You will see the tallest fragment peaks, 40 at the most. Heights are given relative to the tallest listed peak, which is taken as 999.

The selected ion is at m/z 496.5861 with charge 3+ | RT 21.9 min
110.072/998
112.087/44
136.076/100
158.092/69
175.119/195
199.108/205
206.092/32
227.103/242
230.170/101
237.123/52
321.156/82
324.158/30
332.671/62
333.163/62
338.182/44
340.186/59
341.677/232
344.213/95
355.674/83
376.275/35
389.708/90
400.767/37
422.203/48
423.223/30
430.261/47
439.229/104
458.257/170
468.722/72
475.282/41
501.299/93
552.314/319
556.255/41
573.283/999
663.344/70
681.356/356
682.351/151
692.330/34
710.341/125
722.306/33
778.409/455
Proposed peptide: [TMT6plex]-NNDHPEITYR, probability 0.99
Elemental formula: C61[13C]4H99N18[15N]O21 | Theoretical neutral mass: 1486.7367 Da | Matched intensity: 89% | Cleavages seen: 9 of 9 | Observed mass: 1486.736 Da | Residues the ladder does not order: none
Identified fragments: [(110.072, "Imm-H"), (112.087, "Imm-R-17"), (136.076, "Imm-Y"), (158.092, "y1-17"), (175.119, "y1"), (199.108, "int PE-28"), (227.103, "int PE"), (230.170, "cleaved tag"), (321.156, "y2-17"), (332.671, "y5-17^2+"), (338.182, "y2"), (340.186, "int PEI"), (344.213, "b1"), (355.674, "b4^2+"), (389.708, "y6^2+"), (422.203, "y3-17"), (430.261, "a2"), (439.229, "y3"), (458.257, "b2"), (468.722, "b6^2+"), (552.314, "y4"), (556.255, "b3-17"), (573.283, "b3"), (663.344, "y5-18"), (681.356, "y5"), (682.351, "a4"), (692.330, "b4-18"), (710.341, "b4"), (778.409, "y6")]

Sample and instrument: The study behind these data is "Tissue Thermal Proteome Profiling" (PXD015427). The sample is from Rattus norvegicus. Digestion of the proteins employed trypsin. Fragmentation by HCD; spectra measured on Q Exactive.